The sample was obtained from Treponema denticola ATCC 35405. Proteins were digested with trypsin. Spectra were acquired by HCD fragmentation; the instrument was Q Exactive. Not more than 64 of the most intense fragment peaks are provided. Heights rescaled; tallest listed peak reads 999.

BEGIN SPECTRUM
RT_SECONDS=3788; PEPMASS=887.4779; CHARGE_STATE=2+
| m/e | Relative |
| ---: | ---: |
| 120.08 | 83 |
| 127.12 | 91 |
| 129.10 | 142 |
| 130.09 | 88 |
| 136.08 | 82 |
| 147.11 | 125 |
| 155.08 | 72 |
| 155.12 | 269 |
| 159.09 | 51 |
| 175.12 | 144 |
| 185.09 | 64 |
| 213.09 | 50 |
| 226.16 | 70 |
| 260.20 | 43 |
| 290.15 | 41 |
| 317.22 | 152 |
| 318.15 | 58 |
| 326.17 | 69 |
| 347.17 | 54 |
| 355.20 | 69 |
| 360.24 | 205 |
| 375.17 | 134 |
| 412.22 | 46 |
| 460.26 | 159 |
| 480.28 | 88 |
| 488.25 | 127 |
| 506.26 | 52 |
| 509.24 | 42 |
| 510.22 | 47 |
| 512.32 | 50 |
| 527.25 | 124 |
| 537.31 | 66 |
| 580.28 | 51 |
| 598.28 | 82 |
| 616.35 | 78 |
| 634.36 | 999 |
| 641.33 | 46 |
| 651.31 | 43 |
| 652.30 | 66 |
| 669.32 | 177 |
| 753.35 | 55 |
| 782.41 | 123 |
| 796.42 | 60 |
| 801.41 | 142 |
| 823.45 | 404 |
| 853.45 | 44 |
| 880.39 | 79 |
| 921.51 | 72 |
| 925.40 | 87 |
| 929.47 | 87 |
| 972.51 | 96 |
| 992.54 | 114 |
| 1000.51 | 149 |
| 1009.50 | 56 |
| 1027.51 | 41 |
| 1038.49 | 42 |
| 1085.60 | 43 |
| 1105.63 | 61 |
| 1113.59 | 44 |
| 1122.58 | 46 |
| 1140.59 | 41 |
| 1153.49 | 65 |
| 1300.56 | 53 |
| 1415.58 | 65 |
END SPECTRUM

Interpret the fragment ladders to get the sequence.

The precursor at m/z 887.4779, charge 2+, has a neutral mass of 1772.941 Da.

y series, C-terminal end first, starting from the mass of water plus a proton (19.018):
y1 147.11: +128.09 = K
y2 260.20: +113.09 = L/I
y3 317.22: +57.02 = G
y4 480.28: +163.06 = Y
y5 537.31: +57.03 = G
y6 634.36: +97.05 = P
y? 921.51: +287.15 = tentatively M + R, order unknown
y? 992.54: +71.03 = A
y? 1105.63: +113.09 = L/I
Last y ion to MH+: 668.32 = an unresolved gap

b ladder as read from the N-terminus, with a proton (1.007) as the base:
b1 155.12: +154.11 = K with the terminal +26.02
b2 226.16: +71.04 = A
b3 355.20: +129.04 = E
b4 412.22: +57.02 = G
b5 527.25: +115.03 = D
b6 598.28: +71.03 = A
b7 669.32: +71.04 = A
b8 782.41: +113.09 = L/I
b9 853.45: +71.04 = A
b11 1027.51: +174.06 = possibly S + S
b12 1140.59: +113.08 = L/I

Putting the steps together: (+26.02)-KAEGDAALA[174.06]LPGYGLK. This is not a full sequence. L is written for L/I.

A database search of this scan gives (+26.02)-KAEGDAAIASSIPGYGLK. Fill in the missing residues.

SS accounts for the 174.06 gap (calc. 174.064).
Calculated mass 1772.931 Da; observed 1772.941 Da.

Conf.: strong, 90%
Fragment annotation:
m/z 127.12: a1
m/z 129.10: y1-H2O
m/z 130.09: y1-NH3
m/z 136.08: Y immonium
m/z 147.11: y1
m/z 155.08: internal PG
m/z 155.12: b1
m/z 226.16: b2
m/z 260.20: y2
m/z 317.22: y3
m/z 318.15: internal PGY
m/z 355.20: b3
m/z 375.17: internal PGYG
m/z 412.22: b4
m/z 480.28: y4
m/z 488.25: internal PGYGL
m/z 509.24: b5-H2O
m/z 510.22: b5-NH3
m/z 527.25: b5
m/z 537.31: y5
m/z 580.28: b6-H2O
m/z 598.28: b6
m/z 634.36: y6
m/z 641.33: a7
m/z 651.31: b7-H2O
m/z 652.30: b7-NH3
m/z 669.32: b7
m/z 782.41: b8
m/z 801.41: y17-H2O²⁺
m/z 853.45: b9
m/z 921.51: y9
m/z 992.54: y10
m/z 1009.50: b11-H2O
m/z 1027.51: b11
m/z 1105.63: y11
m/z 1122.58: b12-H2O
m/z 1140.59: b12